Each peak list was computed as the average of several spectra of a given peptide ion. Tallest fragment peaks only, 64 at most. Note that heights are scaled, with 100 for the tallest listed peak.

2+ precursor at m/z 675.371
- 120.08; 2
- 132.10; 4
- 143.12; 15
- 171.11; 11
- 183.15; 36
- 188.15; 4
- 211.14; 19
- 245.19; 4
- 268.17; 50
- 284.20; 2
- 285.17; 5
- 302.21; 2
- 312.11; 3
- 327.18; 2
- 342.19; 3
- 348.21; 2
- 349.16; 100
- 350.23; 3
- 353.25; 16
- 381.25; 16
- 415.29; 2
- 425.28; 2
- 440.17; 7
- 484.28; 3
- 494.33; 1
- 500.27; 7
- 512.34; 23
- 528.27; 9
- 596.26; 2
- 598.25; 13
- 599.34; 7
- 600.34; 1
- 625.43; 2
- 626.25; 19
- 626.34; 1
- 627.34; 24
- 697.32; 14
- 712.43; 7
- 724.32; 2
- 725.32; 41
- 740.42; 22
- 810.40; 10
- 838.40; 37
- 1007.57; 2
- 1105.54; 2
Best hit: (itraq4)-S(ph)AGWVIPIGLL 0.99
Monoisotopic mass: 1348.7278 Da
Intensity explained: 56%
Taxon: Mus musculus
Order not shown by the fragments: A2-G3
Interpreted peaks: 268.17 is PIG internal; 725.32 is b5; 838.40 is b6; 627.34 is b5-H3PO4; 512.34 is y5; 740.42 is b6-H3PO4; 626.25 is b4; 381.25 is IPIG internal; 697.32 is a5; 598.25 is a4; 810.40 is a6; 528.27 is b4-H3PO4; 440.17 is b3; 285.17 is b2-H3PO4; 245.19 is y2; 132.10 is y1; 312.11 is b1; 342.19 is b3-H3PO4; 284.20 is y3-H2O; 1007.57 is b9-H3PO4; 625.43 is y6; 302.21 is y3; 415.29 is y4

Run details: Species of origin: Mus musculus. Tandem mass spectra were obtained by HCD.